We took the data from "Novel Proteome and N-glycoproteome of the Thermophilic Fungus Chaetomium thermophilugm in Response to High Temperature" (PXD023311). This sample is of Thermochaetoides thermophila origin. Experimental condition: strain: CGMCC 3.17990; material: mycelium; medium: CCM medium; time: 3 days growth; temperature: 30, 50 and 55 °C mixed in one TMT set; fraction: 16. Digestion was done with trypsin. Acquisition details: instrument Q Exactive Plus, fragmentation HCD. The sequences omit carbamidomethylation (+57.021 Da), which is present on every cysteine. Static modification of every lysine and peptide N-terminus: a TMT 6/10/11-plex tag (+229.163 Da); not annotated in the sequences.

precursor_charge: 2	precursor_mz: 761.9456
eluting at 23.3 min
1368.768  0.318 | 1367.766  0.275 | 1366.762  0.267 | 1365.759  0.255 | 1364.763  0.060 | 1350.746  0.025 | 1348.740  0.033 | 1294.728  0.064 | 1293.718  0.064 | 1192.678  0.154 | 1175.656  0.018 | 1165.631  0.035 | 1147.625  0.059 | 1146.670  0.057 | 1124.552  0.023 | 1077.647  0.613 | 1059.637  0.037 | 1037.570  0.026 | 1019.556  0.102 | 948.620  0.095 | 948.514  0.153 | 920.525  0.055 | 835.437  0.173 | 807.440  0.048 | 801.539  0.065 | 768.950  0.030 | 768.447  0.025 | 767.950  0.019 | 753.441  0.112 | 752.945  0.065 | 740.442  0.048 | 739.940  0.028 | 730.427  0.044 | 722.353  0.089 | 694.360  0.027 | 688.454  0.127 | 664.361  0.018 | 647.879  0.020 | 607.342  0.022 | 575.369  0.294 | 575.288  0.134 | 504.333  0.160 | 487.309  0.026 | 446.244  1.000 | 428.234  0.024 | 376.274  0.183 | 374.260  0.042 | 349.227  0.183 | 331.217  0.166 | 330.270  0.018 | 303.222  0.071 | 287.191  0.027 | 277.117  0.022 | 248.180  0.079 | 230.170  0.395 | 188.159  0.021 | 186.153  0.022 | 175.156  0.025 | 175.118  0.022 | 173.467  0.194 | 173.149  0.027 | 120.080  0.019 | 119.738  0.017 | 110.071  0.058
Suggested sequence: TN(deam)EFLIAQK - 99%
Modified residues: deamidation on N2
Chemical formula: C64[13C]8H117N13[15N]2O20
Monoisotopic mass: 1521.8808 Da
Precursor mass error: -2.8 ppm
Share of listed intensity explained: 63%
Source protein: Cytochrome c oxidase polypeptide V (CTHT_0001220, G0RZ05)
Location: 133-141
Protein's organism: Chaetomium thermophilum
Stretches of unproven order: none
What each peak is: 120.080 = imm F, 230.170 = whole tag, 277.117 = int(EF), 303.222 = a1, 331.217 = b1, 376.274 = y1, 428.234 = b2-H2O, 446.244 = b2, 487.309 = y2-NH3, 504.333 = y2, 575.288 = b3, 575.369 = y3, 688.454 = y4, 694.360 = a4, 722.353 = b4, 752.945 = prec-H2O^2, 753.441 = prec-H2O^2 13C, 801.539 = y5, 807.440 = a5, 835.437 = b5, 920.525 = a6, 948.514 = b6, 1019.556 = b7, 1059.637 = y7-H2O, 1077.647 = y7, 1147.625 = b8, 1175.656 = y8-NH3, 1192.678 = y8